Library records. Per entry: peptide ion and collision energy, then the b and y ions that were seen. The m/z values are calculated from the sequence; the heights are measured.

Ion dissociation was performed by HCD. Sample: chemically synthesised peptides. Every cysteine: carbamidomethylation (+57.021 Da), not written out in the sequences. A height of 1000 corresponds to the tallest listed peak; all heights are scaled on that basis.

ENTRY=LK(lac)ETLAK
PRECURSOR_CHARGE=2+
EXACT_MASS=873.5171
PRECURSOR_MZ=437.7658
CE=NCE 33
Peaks
1) 147.113 ... 463 "y1"
2) 218.150 ... 514 "y2"
3) 314.207 ... 354 "b2"
4) 331.234 ... 216 "y3"
5) 381.224 ... 93 "y6++"
6) 432.282 ... 335 "y4"
7) 443.250 ... 109 "b3"
8) 544.298 ... 179 "b4"
9) 561.324 ... 846 "y5"
10) 657.382 ... 10 "b5"
11) 761.440 ... 1000 "y6"
END

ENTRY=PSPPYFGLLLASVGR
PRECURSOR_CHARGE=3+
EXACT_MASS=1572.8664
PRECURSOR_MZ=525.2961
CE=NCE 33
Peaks
1) 175.119 ... 104 "y1"
2) 232.140 ... 45 "y2"
3) 331.209 ... 71 "y3"
4) 379.198 ... 49 "b4"
5) 418.241 ... 400 "y4"
6) 489.278 ... 1000 "y5"
7) 542.261 ... 128 "b5"
8) 602.362 ... 776 "y6"
9) 715.446 ... 281 "y7"
10) 746.351 ... 508 "b7"
11) 859.435 ... 417 "b8"
12) 885.552 ... 55 "y9"
13) 972.519 ... 77 "b9"
END

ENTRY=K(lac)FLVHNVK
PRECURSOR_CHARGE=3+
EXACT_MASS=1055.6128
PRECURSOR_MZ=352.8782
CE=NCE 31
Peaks
1) 147.113 ... 638 "y1"
2) 246.181 ... 115 "y2"
3) 249.145 ... 569 "y4++"
4) 298.679 ... 322 "y5++"
5) 348.192 ... 505 "b2"
6) 349.205 ... 311 "b5++"
7) 355.221 ... 570 "y6++"
8) 360.224 ... 522 "y3"
9) 406.227 ... 484 "b6++"
10) 428.756 ... 583 "y7++"
11) 455.761 ... 23 "b7++"
12) 461.276 ... 547 "b3"
13) 497.283 ... 1000 "y4"
14) 560.344 ... 101 "b4"
15) 596.352 ... 962 "y5"
16) 697.403 ... 82 "b5"
17) 709.436 ... 195 "y6"
18) 811.446 ... 62 "b6"
19) 856.504 ... 28 "y7"
20) 910.515 ... 1 "b7"
END

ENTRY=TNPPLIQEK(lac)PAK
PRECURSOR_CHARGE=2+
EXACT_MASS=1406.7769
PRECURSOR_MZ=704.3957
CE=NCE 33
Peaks
1) 147.113 ... 65 "y1"
2) 216.098 ... 229 "b2"
3) 218.150 ... 19 "y2"
4) 315.203 ... 194 "y3"
5) 410.203 ... 14 "b4"
6) 515.319 ... 97 "y4"
7) 548.324 ... 197 "y9++"
8) 596.850 ... 1000 "y10++"
9) 644.361 ... 37 "y5"
10) 772.420 ... 114 "y6"
11) 885.504 ... 138 "y7"
12) 998.588 ... 63 "y8"
13) 1095.641 ... 247 "y9"
14) 1192.694 ... 199 "y10"
END

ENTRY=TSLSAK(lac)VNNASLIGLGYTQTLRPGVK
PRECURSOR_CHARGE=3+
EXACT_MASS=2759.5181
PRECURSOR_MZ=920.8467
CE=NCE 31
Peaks
1) 147.113 ... 351 "y1"
2) 189.087 ... 631 "b2"
3) 246.181 ... 39 "y2"
4) 302.171 ... 204 "b3"
5) 400.255 ... 371 "y4"
6) 437.237 ... 110 "b8++"
7) 500.301 ... 456 "y9++"
8) 556.357 ... 146 "y5"
9) 669.441 ... 47 "y6"
10) 751.938 ... 381 "y14++"
11) 770.488 ... 39 "y7"
12) 771.430 ... 77 "b15++"
13) 808.480 ... 117 "y15++"
14) 851.996 ... 125 "y16++"
15) 887.515 ... 134 "y17++"
16) 944.536 ... 145 "y18++"
17) 1001.558 ... 740 "y19++"
18) 1051.092 ... 580 "y20++"
19) 1151.150 ... 297 "y21++"
20) 1162.658 ... 188 "y10"
21) 1186.668 ... 227 "y22++"
22) 1219.679 ... 522 "y11"
23) 1229.669 ... 164 "b23++"
24) 1230.184 ... 299 "y23++"
25) 1286.726 ... 48 "y24++"
26) 1332.763 ... 28 "y12"
27) 1389.785 ... 1000 "y13"
28) 1502.869 ... 183 "y14"
29) 1774.022 ... 63 "y17"
END

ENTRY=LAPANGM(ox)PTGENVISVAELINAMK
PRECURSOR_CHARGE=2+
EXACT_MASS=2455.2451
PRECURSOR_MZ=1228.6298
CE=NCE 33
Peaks
1) 147.113 ... 874 "y1"
2) 278.153 ... 395 "y2"
3) 282.181 ... 764 "b3"
4) 349.190 ... 388 "y3"
5) 463.233 ... 1000 "y4"
6) 576.317 ... 377 "y5"
7) 689.401 ... 349 "y6"
8) 889.481 ... 442 "y8"
9) 893.474 ... 249 "y17++"
10) 1075.582 ... 745 "y10"
11) 1785.942 ... 512 "y17"
END

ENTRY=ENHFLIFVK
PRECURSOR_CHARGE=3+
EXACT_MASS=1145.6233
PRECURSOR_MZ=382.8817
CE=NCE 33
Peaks
1) 147.113 ... 1000 "y1"
2) 197.128 ... 52 "y3++"
3) 246.181 ... 598 "y2"
4) 381.152 ... 413 "b3"
5) 393.250 ... 576 "y3"
6) 452.276 ... 23 "y7++"
7) 506.334 ... 124 "y4"
8) 528.220 ... 183 "b4"
9) 641.304 ... 76 "b5"
10) 766.486 ... 19 "y6"
END

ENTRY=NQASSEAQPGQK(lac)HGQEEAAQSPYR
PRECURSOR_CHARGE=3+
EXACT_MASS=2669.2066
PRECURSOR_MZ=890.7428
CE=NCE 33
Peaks
1) 175.119 ... 54 "y1"
2) 243.109 ... 356 "b2"
3) 314.146 ... 183 "b3"
4) 338.182 ... 15 "y2"
5) 401.178 ... 29 "b4"
6) 435.235 ... 71 "y3"
7) 522.267 ... 76 "y4"
8) 617.253 ... 18 "b6"
9) 650.326 ... 56 "y5"
10) 686.816 ... 51 "y12++"
11) 688.290 ... 18 "b7"
12) 721.363 ... 45 "y6"
13) 786.874 ... 44 "y13++"
14) 792.400 ... 90 "y7"
15) 816.348 ... 10 "b8"
16) 850.903 ... 27 "y14++"
17) 879.414 ... 54 "y15++"
18) 921.442 ... 70 "y8"
19) 927.940 ... 1000 "y16++"
20) 975.433 ... 15 "b18++"
21) 991.969 ... 19 "y17++"
22) 1027.488 ... 66 "y18++"
23) 1050.485 ... 72 "y9"
24) 1092.009 ... 36 "y19++"
25) 1135.525 ... 84 "y20++"
26) 1178.544 ... 45 "y10"
27) 1179.041 ... 126 "y21++"
28) 1214.560 ... 136 "y22++"
29) 1235.565 ... 265 "y11"
30) 1372.624 ... 196 "y12"
31) 1572.740 ... 55 "y13"
32) 1700.799 ... 12 "y14"
33) 1757.820 ... 23 "y15"
34) 1854.873 ... 80 "y16"
END

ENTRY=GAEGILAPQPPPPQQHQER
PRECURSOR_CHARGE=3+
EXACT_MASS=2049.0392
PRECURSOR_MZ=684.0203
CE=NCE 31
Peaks
1) 129.066 ... 211 "b2"
2) 175.119 ... 89 "y1"
3) 258.108 ... 54 "b3"
4) 304.162 ... 21 "y2"
5) 315.130 ... 214 "b4"
6) 349.172 ... 15 "y5++"
7) 413.202 ... 10 "y6++"
8) 428.214 ... 120 "b5"
9) 461.728 ... 24 "y7++"
10) 510.254 ... 401 "y8++"
11) 541.298 ... 47 "b6"
12) 558.781 ... 172 "y9++"
13) 569.279 ... 25 "y4"
14) 607.307 ... 1000 "y10++"
15) 612.335 ... 37 "b7"
16) 697.338 ... 28 "y5"
17) 709.388 ... 5 "b8"
18) 719.863 ... 145 "y12++"
19) 755.381 ... 55 "y13++"
20) 922.449 ... 40 "y7"
21) 1019.502 ... 111 "y8"
22) 1031.552 ... 4 "b11"
23) 1116.554 ... 130 "y9"
24) 1213.607 ... 292 "y10"
25) 1341.666 ... 13 "y11"
26) 1438.719 ... 14 "y12"
END

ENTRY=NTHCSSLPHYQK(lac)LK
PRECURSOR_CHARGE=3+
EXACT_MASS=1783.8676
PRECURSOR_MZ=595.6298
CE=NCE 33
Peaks
1) 147.113 ... 455 "y1"
2) 216.098 ... 187 "b2"
3) 260.197 ... 151 "y2"
4) 353.157 ... 178 "b3"
5) 444.751 ... 343 "y6++"
6) 460.313 ... 285 "y3"
7) 493.277 ... 860 "y7++"
8) 549.819 ... 32 "y8++"
9) 588.372 ... 344 "y4"
10) 593.335 ... 33 "y9++"
11) 636.851 ... 219 "y10++"
12) 751.435 ... 997 "y5"
13) 888.494 ... 513 "y6"
14) 985.547 ... 1000 "y7"
15) 1098.631 ... 45 "y8"
16) 1185.663 ... 67 "y9"
17) 1272.695 ... 79 "y10"
END

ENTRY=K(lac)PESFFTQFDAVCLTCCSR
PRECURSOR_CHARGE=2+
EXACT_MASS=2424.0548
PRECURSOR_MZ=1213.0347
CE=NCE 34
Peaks
1) 175.119 ... 433 "y1"
2) 262.151 ... 145 "y2"
3) 298.176 ... 699 "b2"
4) 427.219 ... 1000 "b3"
5) 514.251 ... 315 "b4"
6) 661.319 ... 191 "b5"
7) 808.388 ... 105 "b6"
8) 882.879 ... 200 "y14++"
END

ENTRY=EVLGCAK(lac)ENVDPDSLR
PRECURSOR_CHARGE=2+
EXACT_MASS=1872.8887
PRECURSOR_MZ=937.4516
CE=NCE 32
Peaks
1) 175.119 ... 263 "y1"
2) 229.118 ... 288 "b2"
3) 288.203 ... 52 "y2"
4) 342.202 ... 20 "b3"
5) 375.235 ... 191 "y3"
6) 399.224 ... 94 "b4"
7) 490.262 ... 26 "y4"
8) 537.250 ... 34 "b9++"
9) 559.254 ... 72 "b5"
10) 587.315 ... 1000 "y5"
11) 702.342 ... 352 "y6"
12) 766.854 ... 9 "y13++"
13) 793.854 ... 36 "b14++"
14) 801.410 ... 125 "y7"
15) 915.453 ... 274 "y8"
16) 1044.496 ... 182 "y9"
17) 1244.612 ... 231 "y10"
18) 1287.589 ... 22 "b11"
19) 1315.649 ... 250 "y11"
20) 1532.701 ... 46 "y13"
END

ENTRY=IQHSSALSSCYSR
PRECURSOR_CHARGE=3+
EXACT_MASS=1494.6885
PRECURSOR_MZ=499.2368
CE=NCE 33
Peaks
1) 175.119 ... 223 "y1"
2) 242.150 ... 47 "b2"
3) 262.151 ... 193 "y2"
4) 277.140 ... 24 "b5++"
5) 293.126 ... 88 "y4++"
6) 312.659 ... 10 "b6++"
7) 336.642 ... 48 "y5++"
8) 379.209 ... 146 "b3"
9) 380.158 ... 23 "y6++"
10) 412.717 ... 14 "b8++"
11) 425.214 ... 611 "y3"
12) 466.241 ... 73 "b4"
13) 553.273 ... 72 "b5"
14) 585.245 ... 605 "y4"
15) 624.310 ... 565 "b6"
16) 672.277 ... 712 "y5"
17) 737.394 ... 123 "b7"
18) 759.309 ... 1000 "y6"
19) 824.426 ... 24 "b8"
20) 872.393 ... 62 "y7"
21) 1030.462 ... 12 "y9"
22) 1117.494 ... 27 "y10"
END

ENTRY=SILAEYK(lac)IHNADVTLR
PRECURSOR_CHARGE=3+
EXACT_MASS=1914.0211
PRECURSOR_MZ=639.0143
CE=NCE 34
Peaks
1) 175.119 ... 348 "y1"
2) 201.123 ... 656 "b2"
3) 288.203 ... 53 "y2"
4) 302.177 ... 26 "y5++"
5) 314.207 ... 176 "b3"
6) 389.251 ... 84 "y3"
7) 463.246 ... 159 "y8++"
8) 488.319 ... 240 "y4"
9) 519.788 ... 59 "y9++"
10) 603.346 ... 95 "y5"
11) 619.846 ... 182 "y10++"
12) 674.383 ... 155 "y6"
13) 677.350 ... 71 "b6"
14) 701.378 ... 281 "y11++"
15) 765.899 ... 214 "y12++"
16) 788.426 ... 488 "y7"
17) 801.418 ... 403 "y13++"
18) 814.420 ... 21 "b14++"
19) 857.960 ... 347 "y14++"
20) 925.485 ... 1000 "y8"
21) 1038.569 ... 485 "y9"
22) 1238.685 ... 123 "y10"
23) 1401.749 ... 56 "y11"
END